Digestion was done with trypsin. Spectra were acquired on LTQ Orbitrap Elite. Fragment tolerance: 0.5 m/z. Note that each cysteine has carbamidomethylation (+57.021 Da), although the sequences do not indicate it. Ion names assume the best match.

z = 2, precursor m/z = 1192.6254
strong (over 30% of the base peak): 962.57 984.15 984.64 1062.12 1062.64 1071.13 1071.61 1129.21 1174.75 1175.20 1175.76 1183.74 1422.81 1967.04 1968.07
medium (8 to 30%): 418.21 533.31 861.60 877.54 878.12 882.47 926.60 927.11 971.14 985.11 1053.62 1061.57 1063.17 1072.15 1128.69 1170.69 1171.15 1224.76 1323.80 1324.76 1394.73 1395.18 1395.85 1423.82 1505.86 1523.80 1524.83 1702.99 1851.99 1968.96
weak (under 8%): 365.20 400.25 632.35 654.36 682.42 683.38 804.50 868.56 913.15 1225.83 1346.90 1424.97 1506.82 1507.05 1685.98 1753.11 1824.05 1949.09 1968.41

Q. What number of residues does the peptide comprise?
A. The peptide has 23 residues.

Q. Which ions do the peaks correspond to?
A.
y4+	418.21
y5+	533.31
y6+	632.35
y8+	804.50
y9+	861.60
y10+	962.57
y11+	1061.57
y14+	1346.90
y17+	1702.99
y19++	971.14
y22++	1128.69
b6+	682.42
b8+	882.47
b11+	1224.76
b12+	1323.80
b13+	1422.81
b14+	1523.80
b17+	1753.11
b18+	1851.99
b18++	926.60
b19+	1967.04
b19++	984.15
b21++	1071.13
y4-H2O+	400.25
y17-NH3+	1685.98
b14-H2O+	1505.86
b19-H2O+	1949.09
a6+	654.36
a18+	1824.05
precursor-H2O++	1183.74
b11+ 13C	1225.83
b12+ 13C	1324.76
b13+ 13C	1423.82
b19+ 13C	1968.07

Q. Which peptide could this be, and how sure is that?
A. KVSETHTVRGEVVTGTAVDSSPK
Est. probability: 99%
Other candidates: none in contention